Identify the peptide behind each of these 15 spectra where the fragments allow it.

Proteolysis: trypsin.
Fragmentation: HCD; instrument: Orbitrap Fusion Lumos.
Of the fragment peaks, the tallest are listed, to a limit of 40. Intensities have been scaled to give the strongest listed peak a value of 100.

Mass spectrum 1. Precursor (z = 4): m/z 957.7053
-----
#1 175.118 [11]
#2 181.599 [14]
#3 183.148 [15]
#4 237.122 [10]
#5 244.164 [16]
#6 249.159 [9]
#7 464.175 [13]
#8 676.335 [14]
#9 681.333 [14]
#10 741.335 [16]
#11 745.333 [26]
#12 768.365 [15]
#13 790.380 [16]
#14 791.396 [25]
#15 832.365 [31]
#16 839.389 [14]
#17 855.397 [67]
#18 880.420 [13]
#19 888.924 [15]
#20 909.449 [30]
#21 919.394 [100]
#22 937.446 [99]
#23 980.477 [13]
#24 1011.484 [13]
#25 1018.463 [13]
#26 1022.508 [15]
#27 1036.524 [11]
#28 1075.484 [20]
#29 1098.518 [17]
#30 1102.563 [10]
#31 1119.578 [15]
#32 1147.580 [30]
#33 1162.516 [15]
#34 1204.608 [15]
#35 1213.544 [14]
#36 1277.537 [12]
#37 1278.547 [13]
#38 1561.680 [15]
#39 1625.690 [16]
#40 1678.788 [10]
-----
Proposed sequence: GRYEGIGGFPIGTQEDVLSLISGGFDSGVSSYM(ox)LM(ox)R
Confidence: fairly confident
Fragment assignments: 919.39 = y7 | 937.45 = b9 | 855.40 = y7-CH4SO | 832.37 = y6 | 909.45 = a9 | 1147.58 = b11 | 745.33 = y5 | 1075.48 = y9 | 1098.52 = y10-CH4SO | 1625.69 = y15 | 790.38 = b8 | 1162.52 = y10 | 768.37 = y6-CH4SO | 888.92 = b17(2+) | 1561.68 = y15-CH4SO | 1204.61 = b12 | 676.34 = b6 | 1213.54 = y11-CH4SO | 681.33 = y5-CH4SO | 839.39 = b16(2+) | 1278.55 = y11+i | 880.42 = b17-NH3(2+) | 1011.48 = y9-CH4SO | 1018.46 = y8 | 980.48 = b19-NH3(2+) | 1277.54 = y11 | 175.12 = y1 | 1036.52 = b20-H2O(2+)

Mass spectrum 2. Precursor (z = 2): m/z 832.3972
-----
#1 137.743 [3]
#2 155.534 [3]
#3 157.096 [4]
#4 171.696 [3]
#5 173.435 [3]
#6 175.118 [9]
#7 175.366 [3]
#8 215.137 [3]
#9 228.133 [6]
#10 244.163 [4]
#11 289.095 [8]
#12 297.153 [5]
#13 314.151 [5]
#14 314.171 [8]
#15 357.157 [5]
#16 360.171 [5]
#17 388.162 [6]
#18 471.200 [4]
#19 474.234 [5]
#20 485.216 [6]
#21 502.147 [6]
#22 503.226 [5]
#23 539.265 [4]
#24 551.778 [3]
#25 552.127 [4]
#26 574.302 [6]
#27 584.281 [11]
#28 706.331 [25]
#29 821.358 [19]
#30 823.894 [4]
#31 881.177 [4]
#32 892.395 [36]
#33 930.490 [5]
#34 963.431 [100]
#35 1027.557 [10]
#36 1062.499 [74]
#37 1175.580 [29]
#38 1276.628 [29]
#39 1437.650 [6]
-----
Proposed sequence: VGAC(cam)TLVAADSETVDR
Confidence: confident
Fragment assignments: 963.43 = y9 | 1062.50 = y10 | 892.40 = y8 | 1276.63 = y12 | 1175.58 = y11 | 706.33 = y6 | 821.36 = y7 | 584.28 = b6-H2O | 175.12 = y1 | 289.10 = GAC(cam) internal | 388.16 = b4 | 228.13 = b3 | 474.23 = C(cam)TLV internal | 471.20 = b5-H2O | 157.10 = b2 | 215.14 = TL internal

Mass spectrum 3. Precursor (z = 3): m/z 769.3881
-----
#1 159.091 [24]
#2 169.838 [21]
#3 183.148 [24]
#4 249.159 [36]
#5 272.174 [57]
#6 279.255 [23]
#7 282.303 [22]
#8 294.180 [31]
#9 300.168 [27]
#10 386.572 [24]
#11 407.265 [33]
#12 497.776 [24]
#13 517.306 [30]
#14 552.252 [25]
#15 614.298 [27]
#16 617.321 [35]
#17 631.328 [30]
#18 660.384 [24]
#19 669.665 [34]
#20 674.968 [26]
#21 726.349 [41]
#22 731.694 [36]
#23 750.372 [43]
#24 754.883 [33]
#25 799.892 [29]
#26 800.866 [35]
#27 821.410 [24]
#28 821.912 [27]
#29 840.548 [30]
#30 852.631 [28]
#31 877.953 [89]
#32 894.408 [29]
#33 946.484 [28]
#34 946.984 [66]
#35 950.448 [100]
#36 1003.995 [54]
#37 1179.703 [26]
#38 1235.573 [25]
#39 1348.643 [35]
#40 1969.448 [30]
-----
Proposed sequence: LWDHLEERFPLAYNDLFK
Confidence: fairly confident
Fragment assignments: 950.45 = b15(2+) | 877.95 = y14(2+) | 272.17 = a2 | 1004.00 = y16(2+) | 731.69 = y17(3+) | 669.67 = y16(3+) | 407.27 = y3 | 294.18 = y2 | 946.48 = y15(2+) | 821.91 = y13(2+)+i | 300.17 = b2 | 552.25 = b4 | 821.41 = y13(2+) | 159.09 = imm. W

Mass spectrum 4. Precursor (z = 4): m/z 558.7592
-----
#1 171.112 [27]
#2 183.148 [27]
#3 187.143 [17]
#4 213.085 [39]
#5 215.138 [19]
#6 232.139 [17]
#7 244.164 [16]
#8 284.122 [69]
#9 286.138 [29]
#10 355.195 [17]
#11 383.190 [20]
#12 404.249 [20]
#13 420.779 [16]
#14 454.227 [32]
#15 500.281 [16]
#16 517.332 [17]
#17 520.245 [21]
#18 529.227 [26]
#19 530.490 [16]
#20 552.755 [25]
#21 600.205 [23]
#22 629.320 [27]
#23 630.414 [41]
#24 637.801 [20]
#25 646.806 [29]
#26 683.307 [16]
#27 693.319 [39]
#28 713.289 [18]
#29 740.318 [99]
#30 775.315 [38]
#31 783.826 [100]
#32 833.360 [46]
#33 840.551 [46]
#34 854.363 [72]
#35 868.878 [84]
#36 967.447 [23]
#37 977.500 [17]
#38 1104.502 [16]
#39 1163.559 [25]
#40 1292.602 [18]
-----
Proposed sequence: LPDAVAVSMEDHINPNC(cam)HGR
Confidence: fairly confident
Fragment assignments: 783.83 = y13(2+) | 740.32 = y6 | 868.88 = y15(2+) | 854.36 = y7 | 284.12 = PDA internal | 833.36 = y14(2+) | 213.09 = PD internal | 775.32 = y13-NH3(2+) | 454.23 = PDAVA internal | 286.14 = DAV internal | 171.11 = AV internal | 183.15 = a2 | 529.23 = y4 | 552.76 = y9(2+) | 967.45 = y8 | 383.19 = PDAV internal | 232.14 = y2 | 530.49 = y19(4+) | 1104.50 = y9

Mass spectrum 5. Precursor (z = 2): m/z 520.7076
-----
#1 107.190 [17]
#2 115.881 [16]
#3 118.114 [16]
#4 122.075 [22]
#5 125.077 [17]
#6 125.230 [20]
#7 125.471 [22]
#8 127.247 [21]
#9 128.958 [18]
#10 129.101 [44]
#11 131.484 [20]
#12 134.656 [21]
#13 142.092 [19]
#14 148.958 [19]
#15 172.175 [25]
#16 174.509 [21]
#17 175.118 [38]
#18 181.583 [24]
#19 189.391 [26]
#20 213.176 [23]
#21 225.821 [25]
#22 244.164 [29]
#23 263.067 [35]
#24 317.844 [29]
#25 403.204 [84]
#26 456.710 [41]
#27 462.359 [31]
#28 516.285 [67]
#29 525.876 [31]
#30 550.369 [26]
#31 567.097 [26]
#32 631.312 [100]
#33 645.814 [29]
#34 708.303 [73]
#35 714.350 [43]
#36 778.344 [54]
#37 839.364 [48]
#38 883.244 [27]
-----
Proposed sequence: M(ox)DM(ox)DLNNR
Confidence: confident
Fragment assignments: 631.31 = y5 | 403.20 = y3 | 516.29 = y4 | 778.34 = y6 | 714.35 = y6-CH4SO | 175.12 = y1 | 263.07 = b2

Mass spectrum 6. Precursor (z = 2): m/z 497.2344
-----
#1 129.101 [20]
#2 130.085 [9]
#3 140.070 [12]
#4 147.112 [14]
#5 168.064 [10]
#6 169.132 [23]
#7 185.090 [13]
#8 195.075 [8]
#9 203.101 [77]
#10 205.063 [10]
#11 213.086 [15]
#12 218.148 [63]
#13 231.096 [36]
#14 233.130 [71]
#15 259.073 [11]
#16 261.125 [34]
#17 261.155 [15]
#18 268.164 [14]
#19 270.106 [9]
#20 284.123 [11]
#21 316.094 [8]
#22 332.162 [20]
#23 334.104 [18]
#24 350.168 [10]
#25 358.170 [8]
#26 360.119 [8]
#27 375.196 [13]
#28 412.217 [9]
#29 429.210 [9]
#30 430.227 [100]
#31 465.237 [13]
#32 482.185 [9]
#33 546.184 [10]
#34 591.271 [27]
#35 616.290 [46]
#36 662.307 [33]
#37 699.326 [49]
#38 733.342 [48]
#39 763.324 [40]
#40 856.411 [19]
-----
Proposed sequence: M(ox)LAASENNK
Confidence: confident
Fragment assignments: 233.13 = a2 | 733.34 = y7 | 261.13 = b2 | 662.31 = y6 | 591.27 = y5 | 129.10 = y1-H2O | 332.16 = b3 | 261.16 = y2 | 268.16 = b3-CH4SO | 147.11 = y1 | 465.24 = precursor-CH4SO(2+) | 375.20 = y3 | 130.09 = y1-NH3 | 358.17 = y3-NH3

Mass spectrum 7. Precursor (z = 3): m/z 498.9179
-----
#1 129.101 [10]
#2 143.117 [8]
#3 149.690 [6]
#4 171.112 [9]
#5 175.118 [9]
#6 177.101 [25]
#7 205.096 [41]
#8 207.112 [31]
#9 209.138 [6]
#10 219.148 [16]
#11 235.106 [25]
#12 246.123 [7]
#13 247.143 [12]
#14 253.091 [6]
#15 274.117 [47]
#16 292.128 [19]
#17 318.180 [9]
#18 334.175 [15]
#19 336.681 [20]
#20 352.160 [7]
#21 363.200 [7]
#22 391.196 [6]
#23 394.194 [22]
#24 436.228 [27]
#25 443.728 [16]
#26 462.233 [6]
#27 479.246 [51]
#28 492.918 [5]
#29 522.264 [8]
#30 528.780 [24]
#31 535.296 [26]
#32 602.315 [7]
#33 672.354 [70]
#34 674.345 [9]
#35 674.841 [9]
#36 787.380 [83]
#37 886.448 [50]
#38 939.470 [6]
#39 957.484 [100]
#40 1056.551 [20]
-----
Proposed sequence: FGSFVAVDHVNFR
Confidence: confident
Fragment assignments: 957.48 = y8 | 787.38 = y6 | 672.35 = y5 | 479.25 = y8(2+) | 886.45 = y7 | 274.12 = b3-H2O | 205.10 = b2 | 207.11 = SF-CO internal | 436.23 = y3 | 535.30 = y4 | 177.10 = a2 | 235.11 = SF internal | 528.78 = y9(2+) | 394.19 = y6(2+) | 1056.55 = y9 | 336.68 = y5(2+) | 292.13 = b3 | 443.73 = y7(2+) | 219.15 = FV-CO internal | 334.18 = SFV internal | 247.14 = FV internal | 318.18 = FVA internal | 674.84 = y12(2+)+i | 674.35 = y12(2+) | 171.11 = VA internal | 175.12 = y1 | 143.12 = VA-CO internal | 602.32 = y10(2+) | 352.16 = VDH internal | 391.20 = GSFV internal | 253.09 = DH internal | 939.47 = y8-H2O | 492.92 = precursor-H2O(3+)

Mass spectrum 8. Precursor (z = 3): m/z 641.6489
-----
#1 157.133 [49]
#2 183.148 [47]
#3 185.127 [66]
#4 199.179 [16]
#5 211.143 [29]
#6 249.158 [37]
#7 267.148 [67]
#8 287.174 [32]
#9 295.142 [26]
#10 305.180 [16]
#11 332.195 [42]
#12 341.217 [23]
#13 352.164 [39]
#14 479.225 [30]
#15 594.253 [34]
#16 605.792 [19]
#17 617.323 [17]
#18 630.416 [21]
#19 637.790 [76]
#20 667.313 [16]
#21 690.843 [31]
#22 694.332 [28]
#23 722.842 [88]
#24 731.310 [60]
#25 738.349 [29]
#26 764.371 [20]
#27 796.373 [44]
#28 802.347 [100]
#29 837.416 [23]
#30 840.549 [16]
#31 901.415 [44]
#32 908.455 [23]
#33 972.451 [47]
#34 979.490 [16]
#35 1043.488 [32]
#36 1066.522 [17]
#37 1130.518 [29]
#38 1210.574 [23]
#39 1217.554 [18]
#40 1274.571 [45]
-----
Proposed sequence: IAFFGLGSSAAVAHDAM(ox)NK
Confidence: confident
Fragment assignments: 802.35 = y7 | 722.84 = y15(2+) | 637.79 = y13(2+) | 267.15 = FF-CO internal | 185.13 = b2 | 731.31 = y6 | 157.13 = a2 | 972.45 = y9 | 1274.57 = y13 | 901.42 = y8 | 796.37 = y16(2+) | 332.20 = b3 | 352.16 = FFG internal | 594.25 = y5 | 1043.49 = y10 | 690.84 = y15-CH4SO(2+) | 479.23 = y4 | 738.35 = y7-CH4SO | 1130.52 = y11 | 694.33 = y14(2+) | 295.14 = FF internal | 908.46 = y9-CH4SO | 1210.57 = y13-CH4SO | 837.42 = y8-CH4SO | 605.79 = y13-CH4SO(2+) | 1217.55 = y12 | 1066.52 = y11-CH4SO | 979.49 = y10-CH4SO | 667.31 = y6-CH4SO

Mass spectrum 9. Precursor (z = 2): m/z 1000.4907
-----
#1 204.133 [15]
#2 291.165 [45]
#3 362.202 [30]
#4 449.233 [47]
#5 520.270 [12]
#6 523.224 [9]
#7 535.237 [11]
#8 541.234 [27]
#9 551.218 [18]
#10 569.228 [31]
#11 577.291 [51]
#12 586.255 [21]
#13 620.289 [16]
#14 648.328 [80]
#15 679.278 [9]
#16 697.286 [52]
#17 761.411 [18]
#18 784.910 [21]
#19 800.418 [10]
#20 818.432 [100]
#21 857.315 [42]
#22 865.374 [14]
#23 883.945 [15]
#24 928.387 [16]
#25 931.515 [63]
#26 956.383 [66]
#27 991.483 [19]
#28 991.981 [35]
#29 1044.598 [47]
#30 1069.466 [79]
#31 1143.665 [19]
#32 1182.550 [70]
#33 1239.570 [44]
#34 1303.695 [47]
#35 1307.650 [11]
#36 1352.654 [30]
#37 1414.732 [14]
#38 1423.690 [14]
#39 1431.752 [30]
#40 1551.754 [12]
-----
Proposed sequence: TDQSHQC(cam)VIIGIAGASASGK
Confidence: confident
Fragment assignments: 818.43 = y10 | 648.33 = y8 | 1069.47 = b9 | 1182.55 = b10 | 956.38 = b8 | 931.52 = y11 | 697.29 = b6 | 577.29 = y7 | 449.23 = y5 | 1044.60 = y12 | 1303.70 = y14 | 291.17 = y3 | 1239.57 = b11 | 857.32 = b7 | 991.98 = precursor-NH3(2+) | 569.23 = b5 | 1352.65 = b12 | 1431.75 = y15 | 362.20 = y4 | 541.23 = a5 | 784.91 = y16(2+) | 991.48 = precursor-H2O(2+) | 1143.67 = y13 | 761.41 = y9 | 551.22 = b5-H2O | 620.29 = b11(2+) | 928.39 = a8 | 204.13 = y2 | 883.95 = y18-NH3(2+) | 1414.73 = y15-NH3 | 1423.69 = b13 | 1551.75 = b15 | 520.27 = y6 | 800.42 = y10-H2O | 679.28 = b6-H2O

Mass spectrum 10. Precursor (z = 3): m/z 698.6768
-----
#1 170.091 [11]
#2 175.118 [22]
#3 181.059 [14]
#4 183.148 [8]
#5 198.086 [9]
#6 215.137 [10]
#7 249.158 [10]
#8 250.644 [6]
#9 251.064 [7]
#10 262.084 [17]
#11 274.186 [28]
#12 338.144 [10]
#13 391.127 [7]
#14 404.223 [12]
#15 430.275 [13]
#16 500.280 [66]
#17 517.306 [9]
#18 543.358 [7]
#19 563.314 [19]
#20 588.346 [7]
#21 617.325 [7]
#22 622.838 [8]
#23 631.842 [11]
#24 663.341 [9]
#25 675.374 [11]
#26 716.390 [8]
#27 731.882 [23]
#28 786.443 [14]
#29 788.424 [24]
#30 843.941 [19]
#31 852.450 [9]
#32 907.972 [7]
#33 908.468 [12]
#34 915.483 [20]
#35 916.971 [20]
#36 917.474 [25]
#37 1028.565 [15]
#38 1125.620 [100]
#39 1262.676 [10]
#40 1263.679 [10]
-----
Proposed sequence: NM(ox)EQIAEHPLEENLAALR
Confidence: confident
Fragment assignments: 1125.62 = y10 | 917.47 = y16(2+)+i | 788.42 = y14(2+) | 731.88 = y13(2+) | 175.12 = y1 | 916.97 = y16(2+) | 915.48 = y8 | 843.94 = y15-NH3(2+) | 563.31 = y10(2+) | 262.08 = b2 | 1028.57 = y9 | 786.44 = y7 | 430.28 = y4 | 908.47 = y16-H2O(2+)+i | 631.84 = y11(2+) | 338.14 = AEH internal | 1263.68 = y11+i | 1262.68 = y11 | 852.45 = y15(2+) | 198.09 = b2-CH4SO | 622.84 = y11-H2O(2+) | 391.13 = b3 | 907.97 = y16-H2O(2+) | 543.36 = y5

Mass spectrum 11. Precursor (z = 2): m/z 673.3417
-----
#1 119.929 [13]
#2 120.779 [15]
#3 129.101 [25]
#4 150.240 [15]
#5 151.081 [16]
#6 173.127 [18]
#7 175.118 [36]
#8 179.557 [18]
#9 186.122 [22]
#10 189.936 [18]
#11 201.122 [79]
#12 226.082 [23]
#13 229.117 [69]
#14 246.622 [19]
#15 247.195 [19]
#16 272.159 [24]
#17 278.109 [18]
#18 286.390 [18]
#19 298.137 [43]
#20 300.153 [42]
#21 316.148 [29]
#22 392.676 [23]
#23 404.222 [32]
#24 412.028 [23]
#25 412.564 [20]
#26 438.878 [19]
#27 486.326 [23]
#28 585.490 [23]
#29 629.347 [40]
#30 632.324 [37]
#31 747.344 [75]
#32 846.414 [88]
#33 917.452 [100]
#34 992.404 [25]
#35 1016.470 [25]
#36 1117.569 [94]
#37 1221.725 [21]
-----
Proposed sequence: VESLAVDEGDAIK
Confidence: confident
Fragment assignments: 917.45 = y9 | 1117.57 = y11 | 846.41 = y8 | 201.12 = a2 | 747.34 = y7 | 229.12 = b2 | 298.14 = b3-H2O | 300.15 = DAI internal | 632.32 = y6 | 316.15 = b3 | 129.10 = y1-H2O | 272.16 = SLA internal

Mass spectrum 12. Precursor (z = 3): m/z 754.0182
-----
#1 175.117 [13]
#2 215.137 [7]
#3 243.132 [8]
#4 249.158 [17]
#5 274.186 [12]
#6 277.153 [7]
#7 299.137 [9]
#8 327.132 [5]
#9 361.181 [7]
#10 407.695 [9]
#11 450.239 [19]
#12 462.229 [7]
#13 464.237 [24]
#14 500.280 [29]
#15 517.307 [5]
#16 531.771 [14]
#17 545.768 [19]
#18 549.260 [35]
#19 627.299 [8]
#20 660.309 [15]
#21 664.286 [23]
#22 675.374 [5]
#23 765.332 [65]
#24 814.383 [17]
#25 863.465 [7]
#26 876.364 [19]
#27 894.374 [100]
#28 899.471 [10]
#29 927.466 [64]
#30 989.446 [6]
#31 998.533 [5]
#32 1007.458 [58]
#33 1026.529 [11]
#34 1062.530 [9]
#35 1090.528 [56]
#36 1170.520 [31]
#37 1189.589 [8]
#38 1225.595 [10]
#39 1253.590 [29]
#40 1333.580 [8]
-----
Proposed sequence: M(ox)ENRLPGLYYIETDSTGER
Confidence: confident
Fragment assignments: 894.37 = y8 | 765.33 = y7 | 927.47 = b8 | 1007.46 = y9 | 1090.53 = b9 | 549.26 = y5 | 1170.52 = y10 | 1253.59 = b10 | 464.24 = b8(2+) | 664.29 = y6 | 545.77 = b9(2+) | 876.36 = y8-H2O | 814.38 = b7 | 249.16 = LY-CO internal | 660.31 = b5 | 175.12 = y1 | 1026.53 = b9-CH4SO | 899.47 = a8 | 1225.60 = a10 | 407.70 = b7(2+) | 299.14 = YY-CO internal | 1062.53 = a9 | 1333.58 = y11 | 1189.59 = b10-CH4SO | 627.30 = b10(2+) | 243.13 = IE internal | 361.18 = y3 | 863.47 = b8-CH4SO | 277.15 = LY internal | 462.23 = y4 | 215.14 = IE-CO internal | 989.45 = y9-H2O | 327.13 = YY internal

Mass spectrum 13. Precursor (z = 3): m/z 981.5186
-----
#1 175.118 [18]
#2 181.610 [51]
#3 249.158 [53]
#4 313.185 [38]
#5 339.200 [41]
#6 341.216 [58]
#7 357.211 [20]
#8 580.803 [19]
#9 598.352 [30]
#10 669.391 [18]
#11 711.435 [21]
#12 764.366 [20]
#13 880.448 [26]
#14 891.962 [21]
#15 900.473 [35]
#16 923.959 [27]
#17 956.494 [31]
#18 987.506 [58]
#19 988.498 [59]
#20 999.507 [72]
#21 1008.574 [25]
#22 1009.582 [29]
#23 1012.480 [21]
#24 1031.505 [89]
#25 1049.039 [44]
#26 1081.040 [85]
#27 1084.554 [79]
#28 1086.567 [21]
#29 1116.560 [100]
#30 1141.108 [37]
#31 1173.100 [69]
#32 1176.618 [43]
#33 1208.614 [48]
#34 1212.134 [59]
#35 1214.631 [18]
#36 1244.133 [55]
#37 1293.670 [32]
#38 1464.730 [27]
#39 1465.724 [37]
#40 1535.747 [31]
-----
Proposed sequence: LATAVAALAVSQSNVGITDRPQLAAM(ox)MAR
Confidence: tentative
Competing matches: LATAVAALAVSQSNVGITDRPQLAAMM(ox)AR - doubtful
The fragments leave the site open.
Fragment assignments (top candidate): 1116.56 = y21(2+) | 1031.51 = y19(2+) | 1081.04 = y20(2+) | 1084.55 = y21-CH4SO(2+) | 999.51 = y19-CH4SO(2+) | 1173.10 = y22(2+) | 1212.13 = y24-CH4SO(2+) | 1244.13 = y24(2+) | 1208.61 = y23(2+) | 1049.04 = y20-CH4SO(2+) | 1176.62 = y23-CH4SO(2+) | 339.20 = b4-H2O | 313.19 = QLA internal | 1141.11 = y22-CH4SO(2+) | 1293.67 = y25(2+) | 598.35 = b7 | 923.96 = y17(2+) | 880.45 = y16(2+) | 891.96 = y17-CH4SO(2+) | 711.44 = b8 | 357.21 = b4 | 580.80 = y10(2+) | 175.12 = y1

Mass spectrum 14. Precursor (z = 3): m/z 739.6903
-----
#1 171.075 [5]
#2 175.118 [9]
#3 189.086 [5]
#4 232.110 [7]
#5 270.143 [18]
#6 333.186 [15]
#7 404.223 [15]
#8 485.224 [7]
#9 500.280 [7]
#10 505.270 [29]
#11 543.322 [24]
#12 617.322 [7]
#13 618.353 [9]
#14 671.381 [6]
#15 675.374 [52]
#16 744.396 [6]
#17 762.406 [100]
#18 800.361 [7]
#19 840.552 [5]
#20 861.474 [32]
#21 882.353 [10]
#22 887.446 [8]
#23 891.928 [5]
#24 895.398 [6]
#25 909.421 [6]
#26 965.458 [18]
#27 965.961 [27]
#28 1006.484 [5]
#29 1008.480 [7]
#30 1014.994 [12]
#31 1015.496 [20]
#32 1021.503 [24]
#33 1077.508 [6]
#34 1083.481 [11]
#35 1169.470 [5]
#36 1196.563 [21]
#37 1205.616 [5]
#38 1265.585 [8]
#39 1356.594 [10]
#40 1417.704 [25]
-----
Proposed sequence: STVFNNHPDALC(cam)VSGLTAGTR
Confidence: confident
Fragment assignments: 762.41 = y8 | 675.37 = y7 | 861.47 = y9 | 505.27 = y5 | 965.96 = y18(2+)+i | 1417.70 = y14 | 1021.50 = y10 | 1196.56 = b11 | 1015.50 = y19(2+)+i | 965.46 = y18(2+) | 270.14 = b3-H2O | 333.19 = y3 | 404.22 = y4 | 1014.99 = y19(2+) | 1083.48 = b10 | 1356.59 = b12 | 618.35 = y6 | 175.12 = y1 | 800.36 = b7 | 744.40 = y8-H2O | 189.09 = b2 | 1006.48 = y19-NH3(2+) | 171.08 = b2-H2O | 1205.62 = y12 | 891.93 = y17(2+)

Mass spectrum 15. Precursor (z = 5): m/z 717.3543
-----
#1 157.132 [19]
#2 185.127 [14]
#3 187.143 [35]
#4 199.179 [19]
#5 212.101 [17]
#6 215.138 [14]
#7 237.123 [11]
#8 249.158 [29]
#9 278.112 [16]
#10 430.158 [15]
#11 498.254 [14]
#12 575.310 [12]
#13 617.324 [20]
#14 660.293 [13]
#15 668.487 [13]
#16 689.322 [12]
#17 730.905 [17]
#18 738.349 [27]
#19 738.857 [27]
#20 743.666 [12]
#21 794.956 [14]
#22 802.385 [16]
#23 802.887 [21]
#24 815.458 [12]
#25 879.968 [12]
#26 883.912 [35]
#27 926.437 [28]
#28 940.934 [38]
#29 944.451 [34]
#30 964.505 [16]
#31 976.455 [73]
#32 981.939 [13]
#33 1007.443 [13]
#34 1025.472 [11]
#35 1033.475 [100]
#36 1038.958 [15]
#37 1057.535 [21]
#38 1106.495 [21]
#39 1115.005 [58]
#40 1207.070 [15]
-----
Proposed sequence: TLATELADELLAIYNANYQSEYRVEHEDIAK
Confidence: fairly confident
Fragment assignments: 1033.48 = y17(2+) | 976.46 = y16(2+) | 1115.01 = y18(2+) | 940.93 = y15(2+) | 883.91 = y14(2+) | 187.14 = a2 | 944.45 = b9 | 926.44 = b9-H2O | 738.86 = y12(2+)+i | 738.35 = y12(2+) | 1057.54 = b10 | 802.89 = y13(2+)+i | 1106.50 = y18-NH3(2+) | 157.13 = LA-CO internal | 278.11 = YN internal | 802.39 = y13(2+) | 1207.07 = y20(2+) | 185.13 = LA internal | 215.14 = b2 | 498.25 = b5-H2O | 689.32 = y17(3+) | 743.67 = y18(3+)